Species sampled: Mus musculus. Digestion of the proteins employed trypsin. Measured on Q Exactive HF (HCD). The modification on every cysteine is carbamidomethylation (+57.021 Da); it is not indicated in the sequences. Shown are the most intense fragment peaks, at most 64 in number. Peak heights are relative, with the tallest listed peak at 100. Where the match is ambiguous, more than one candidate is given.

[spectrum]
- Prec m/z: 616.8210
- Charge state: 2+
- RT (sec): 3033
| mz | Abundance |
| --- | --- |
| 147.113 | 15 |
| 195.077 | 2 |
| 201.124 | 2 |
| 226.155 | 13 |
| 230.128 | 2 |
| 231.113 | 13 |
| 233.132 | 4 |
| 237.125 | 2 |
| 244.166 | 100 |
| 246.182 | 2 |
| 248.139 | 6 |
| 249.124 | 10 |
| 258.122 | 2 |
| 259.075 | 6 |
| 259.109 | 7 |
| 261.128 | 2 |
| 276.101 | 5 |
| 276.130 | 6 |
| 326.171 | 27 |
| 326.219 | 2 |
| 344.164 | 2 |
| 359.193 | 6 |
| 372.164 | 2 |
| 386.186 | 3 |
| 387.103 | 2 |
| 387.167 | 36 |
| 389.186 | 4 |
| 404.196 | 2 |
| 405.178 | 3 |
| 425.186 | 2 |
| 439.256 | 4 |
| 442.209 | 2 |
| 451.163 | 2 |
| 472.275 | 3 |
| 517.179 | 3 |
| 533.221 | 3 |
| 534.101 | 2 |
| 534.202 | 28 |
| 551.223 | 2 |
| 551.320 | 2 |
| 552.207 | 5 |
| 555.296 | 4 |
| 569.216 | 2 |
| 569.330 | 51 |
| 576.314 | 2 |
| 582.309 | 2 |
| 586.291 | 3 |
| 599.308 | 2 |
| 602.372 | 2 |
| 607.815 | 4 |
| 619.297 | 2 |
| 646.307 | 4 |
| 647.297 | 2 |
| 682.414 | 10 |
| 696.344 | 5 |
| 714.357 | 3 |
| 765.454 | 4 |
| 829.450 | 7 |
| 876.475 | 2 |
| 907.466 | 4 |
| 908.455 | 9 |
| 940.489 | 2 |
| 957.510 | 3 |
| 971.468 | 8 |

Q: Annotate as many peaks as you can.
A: 147.113 [y1+]; 244.166 [y2+]; 359.193 [y3+]; 472.275 [y4+]; 569.330 [y5+]; 682.414 [y6+]; 829.450 [y7+]; 957.510 [y8+]; 404.196 [b3+]; 551.223 [b4+]; 226.155 [y2-H2O+]; 551.320 [y5-H2O+]; 765.454 [y7-CH4SO+]; 940.489 [y8-NH3+]; 258.122 [b2-H2O+]; 259.109 [b2-NH3+]; 386.186 [b3-H2O+]; 387.167 [b3-NH3+]; 533.221 [b4-H2O+]; 534.202 [b4-NH3+]; 646.307 [b5-H2O+]; 971.468 [b8-H2O+]; 248.139 [a2+]; 607.815 [precursor-H2O++]; 233.132 [M[+15.9949]I-CO internal]; 261.128 [M[+15.9949]I internal]; 276.101 [QM[+15.9949] internal]; 326.171 [PLD internal]; 389.186 [QM[+15.9949]I internal]; 439.256 [IPLD internal]

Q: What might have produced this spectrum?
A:
1. QFQM[+15.9949]IPLDPK: 0.99

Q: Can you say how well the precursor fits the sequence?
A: The m/z calculates to 616.8208, so the error is +0.3 ppm.

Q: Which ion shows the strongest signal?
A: It is y2+ at m/z 244.166: the last 2 residues (PK), charge 1+.

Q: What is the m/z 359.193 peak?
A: The ion observed at m/z 359.193 is y3+. It represents the last 3 residues (DPK), charge 1+.

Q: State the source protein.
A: Thrombospondin-1 (Thbs1, Q80YQ1), residues 960 to 969.